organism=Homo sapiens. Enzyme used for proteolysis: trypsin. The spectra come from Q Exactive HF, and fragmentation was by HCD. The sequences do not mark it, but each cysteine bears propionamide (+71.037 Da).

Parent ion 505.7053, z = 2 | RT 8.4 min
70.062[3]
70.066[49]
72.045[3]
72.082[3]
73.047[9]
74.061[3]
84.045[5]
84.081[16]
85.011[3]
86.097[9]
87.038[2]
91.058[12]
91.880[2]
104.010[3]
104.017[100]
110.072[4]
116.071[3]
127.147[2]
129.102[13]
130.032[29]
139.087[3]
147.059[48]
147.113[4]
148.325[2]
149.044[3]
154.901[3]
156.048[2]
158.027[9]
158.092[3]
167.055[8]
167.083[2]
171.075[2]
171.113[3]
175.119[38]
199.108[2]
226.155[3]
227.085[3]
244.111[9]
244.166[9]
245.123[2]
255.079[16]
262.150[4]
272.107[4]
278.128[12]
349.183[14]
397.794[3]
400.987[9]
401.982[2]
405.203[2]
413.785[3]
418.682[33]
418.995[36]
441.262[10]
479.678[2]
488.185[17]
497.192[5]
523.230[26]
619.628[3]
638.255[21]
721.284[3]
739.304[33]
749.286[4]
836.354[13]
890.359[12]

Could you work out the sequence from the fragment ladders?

At charge 2+, a precursor m/z of 505.7053 gives a neutral mass of 1009.396 Da.

Here is the y series, read from the C-terminus and starting from water plus a proton (19.018):
y1 175.119: +156.101 = R
y2 262.150: +87.031 = S
y3 349.183: +87.033 = S
y4 523.230: +174.047 = C(+71.04)
y5 638.255: +115.025 = D
y6 739.304: +101.049 = T
y7 836.354: +97.050 = P
Mass difference, last y ion to MH+: 174.05 = C(+71.04)

We read the b series from the N-terminus, starting from a proton (1.007):
b2 272.107: +271.100 = a gap, perhaps C(+71.04) + P
b4 488.185: +216.078 = a gap, perhaps D + T, or E + S

The peptide comes out as CPTDCSSR, calculated mass 1009.396 Da.

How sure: high
Marked peaks: y1 +R = 175.119, y2 +S = 262.150, y3 +S = 349.183, y4 +C = 523.230, y5 +D = 638.255, y6 +T = 739.304, y7 +P = 836.354, y7++ = 418.682, b2 +CP = 272.107, b4 +TD = 488.185, y1-NH3 = 158.092, y2-NH3 = 245.123, y6-H2O = 721.284, a1 = 147.059, a2 = 244.111, precursor-NH3++ = 497.192, internal PT-CO = 171.113, internal PT = 199.108, imm. P = 70.066, imm. T = 74.061